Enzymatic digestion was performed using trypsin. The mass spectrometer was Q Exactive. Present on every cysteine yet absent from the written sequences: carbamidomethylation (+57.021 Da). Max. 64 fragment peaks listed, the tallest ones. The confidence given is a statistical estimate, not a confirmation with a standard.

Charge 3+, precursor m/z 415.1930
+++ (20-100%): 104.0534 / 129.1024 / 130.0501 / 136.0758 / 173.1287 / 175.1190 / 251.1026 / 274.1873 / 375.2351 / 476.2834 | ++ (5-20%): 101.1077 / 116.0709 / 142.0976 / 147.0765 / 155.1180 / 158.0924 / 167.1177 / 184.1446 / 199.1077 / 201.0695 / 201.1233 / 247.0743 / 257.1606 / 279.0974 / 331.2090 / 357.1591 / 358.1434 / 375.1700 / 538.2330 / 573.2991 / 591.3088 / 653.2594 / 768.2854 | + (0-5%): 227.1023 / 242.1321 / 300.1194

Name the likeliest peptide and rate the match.
* KMDYDDTTVR | 0.99

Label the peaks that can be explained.
175.1190 is y1 +R, 274.1873 is y2 +V, 375.2351 is y3 +T, 476.2834 is y4 +T, 591.3088 is y5 +D, 375.1700 is b3 +KMD, 538.2330 is b4 +Y, 653.2594 is b5 +D, 768.2854 is b6 +D, 158.0924 is y1-NH3, 257.1606 is y2-NH3, 573.2991 is y5-H2O, 242.1321 is b2-H2O, 357.1591 is b3-H2O, 358.1434 is b3-NH3, 101.1077 is a1, 173.1287 is int TV-CO, 201.1233 is int TV, 247.0743 is int MD, 251.1026 is int DY-CO, 279.0974 is int DY, 104.0534 is imm M, 136.0758 is imm Y

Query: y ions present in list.
y1, y2, y3, y4 and y5.

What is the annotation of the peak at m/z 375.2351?
The ion y3 accounts for m/z 375.2351: the last 3 residues (TVR), charge 1+.